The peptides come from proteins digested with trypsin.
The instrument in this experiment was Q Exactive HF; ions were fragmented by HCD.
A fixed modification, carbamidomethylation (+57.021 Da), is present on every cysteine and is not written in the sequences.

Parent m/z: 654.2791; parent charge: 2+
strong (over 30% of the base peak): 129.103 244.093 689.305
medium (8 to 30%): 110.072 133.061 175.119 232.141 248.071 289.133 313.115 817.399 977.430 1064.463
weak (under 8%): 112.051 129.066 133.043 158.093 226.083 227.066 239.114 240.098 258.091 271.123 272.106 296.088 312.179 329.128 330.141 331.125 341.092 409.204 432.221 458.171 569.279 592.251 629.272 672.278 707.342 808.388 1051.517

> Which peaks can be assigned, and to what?
mz,ion
689.31,y6+
244.09,b2+
232.14,y2+
1064.46,y9+
175.12,y1+
817.40,y7+
977.43,y8+
289.13,internal-CK
248.07,internal-SC
313.12,b3-H2O+
331.13,b3+
227.07,b2-NH3+
592.25,y5+
458.17,internal-PCAE
432.22,y4+
158.09,y1-NH3+
226.08,b2-H2O+
329.13,internal-PCA
133.04,imm C(cam)
672.28,y6-NH3+
258.09,internal-PC
409.20,y7++

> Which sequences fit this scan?
DQSCKPCAEGR
How sure: very high

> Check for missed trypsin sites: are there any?
None.